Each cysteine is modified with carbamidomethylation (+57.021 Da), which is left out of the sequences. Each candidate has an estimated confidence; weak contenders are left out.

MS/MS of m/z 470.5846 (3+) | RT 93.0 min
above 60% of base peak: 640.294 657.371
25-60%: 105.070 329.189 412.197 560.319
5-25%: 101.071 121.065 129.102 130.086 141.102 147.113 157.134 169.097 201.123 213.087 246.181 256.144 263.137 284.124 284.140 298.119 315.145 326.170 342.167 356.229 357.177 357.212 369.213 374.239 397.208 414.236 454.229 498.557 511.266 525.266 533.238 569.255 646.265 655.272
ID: APDLQDLPWQVK - secure
PTMs: none; Elemental formula: C65H100N16O19; Monoisotopic mass: 1408.7351 Da; Mass error: -2.2 ppm; Share of listed intensity explained: 80%; Precursor neutral mass: 1408.732 Da; Residues whose order the peaks leave open: A1-P2
Explained peaks: [(147.113, "y1"), (246.181, "y2"), (374.239, "y3"), (560.319, "y4"), (657.371, "y5"), (329.189, "y5++"), (169.097, "b2"), (284.124, "b3"), (397.208, "b4"), (525.266, "b5"), (640.294, "b6"), (129.102, "y1-H2O"), (130.086, "y1-NH3"), (356.229, "y3-H2O"), (357.212, "y3-NH3"), (141.102, "a2"), (369.213, "a4"), (213.087, "int(PD)"), (256.144, "int(PW-CO)"), (284.140, "int(PW)"), (315.145, "int(WQ)"), (326.170, "int(PDL)"), (357.177, "int(DLQ)"), (412.197, "int(PWQ)"), (454.229, "int(PDLQ)"), (511.266, "int(PWQV)"), (569.255, "int(PDLQD)"), (101.071, "Q immonium")]

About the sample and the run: This one is from Homo sapiens. Proteolytic enzyme: trypsin. The peptide ions were fragmented by HCD.